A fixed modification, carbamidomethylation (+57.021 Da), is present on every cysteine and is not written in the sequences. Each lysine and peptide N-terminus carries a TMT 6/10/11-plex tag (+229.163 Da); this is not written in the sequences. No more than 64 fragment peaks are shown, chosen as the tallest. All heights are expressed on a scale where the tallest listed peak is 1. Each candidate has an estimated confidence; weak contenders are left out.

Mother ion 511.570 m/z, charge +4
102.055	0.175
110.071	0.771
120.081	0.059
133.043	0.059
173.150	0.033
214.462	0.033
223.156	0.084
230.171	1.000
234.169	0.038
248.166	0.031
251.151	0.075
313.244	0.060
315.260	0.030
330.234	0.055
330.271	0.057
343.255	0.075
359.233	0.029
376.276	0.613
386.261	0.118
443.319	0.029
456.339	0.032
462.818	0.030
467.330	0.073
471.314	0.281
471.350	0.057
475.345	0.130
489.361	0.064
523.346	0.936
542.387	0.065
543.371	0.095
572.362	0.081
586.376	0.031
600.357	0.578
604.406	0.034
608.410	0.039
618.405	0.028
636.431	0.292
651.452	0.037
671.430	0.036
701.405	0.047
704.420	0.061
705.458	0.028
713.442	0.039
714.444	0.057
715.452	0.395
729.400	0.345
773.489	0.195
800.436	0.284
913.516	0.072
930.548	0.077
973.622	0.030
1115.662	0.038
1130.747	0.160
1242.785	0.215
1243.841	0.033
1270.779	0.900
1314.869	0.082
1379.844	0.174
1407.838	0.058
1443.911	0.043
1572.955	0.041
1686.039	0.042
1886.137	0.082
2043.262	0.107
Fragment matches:
ion	m/z
y1 +K	376.276
y2 +F	523.346
y3 +L	636.431
y4 +H	773.489
y5 +K	1130.747
y6 +L	1243.841
y7 +A	1314.869
y8 +E	1443.911
y9 +E	1572.955
y10 +L	1686.039
b2 +QL	471.314
b3 +E	600.357
b4 +E	729.400
b5 +A	800.436
b6 +L	913.516
b7 +K	1270.779
b8 +H	1407.838
b8++	704.420
a1	330.234
a2	443.319
a3	572.362
a4	701.405
a7	1242.785
a8	1379.844
parent	2043.262
internal HL-CO	223.156
internal HL	251.151
internal LK	471.350
internal ALK	542.387
internal LKH	608.410
internal EALK	671.430
immonium E	102.055
immonium H	110.071
immonium F	120.081
whole tag	230.171
ID: QLEEALKHLFK, 0.99
Modified residues: only the fixed ones
Theoretical neutral mass: 2042.2497 Da
Intensity explained: 81%
Cleavages seen: 10 of 10
Source protein: Guanosine-3',5'-bis(diphosphate) 3'-pyrophosphohydrolase MESH1 (HDDC3, Q8N4P3)
Taxon: Homo sapiens
Order not shown by the fragments: none

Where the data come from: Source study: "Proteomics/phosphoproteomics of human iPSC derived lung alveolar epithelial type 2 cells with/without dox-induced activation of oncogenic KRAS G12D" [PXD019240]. The biological material was derived from Homo sapiens. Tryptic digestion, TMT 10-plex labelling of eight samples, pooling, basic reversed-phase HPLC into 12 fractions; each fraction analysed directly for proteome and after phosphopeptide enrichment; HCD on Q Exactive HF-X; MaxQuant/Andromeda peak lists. Experimental condition: strain: iPSC line with NKX2-1 GFP and SFTPC tdTomato reporters; material: iPSC-derived alveolar epithelial type 2 cells; genotype: doxycycline-inducible KRAS G12D in AAVS1; extract: whole proteome; tmt mix: doxycycline vs vehicle. The digestion used trypsin. Instrument for these spectra: Q Exactive HF-X. Peaks come from MaxQuant's processed lists, in which most multiply charged fragments are given as 1+.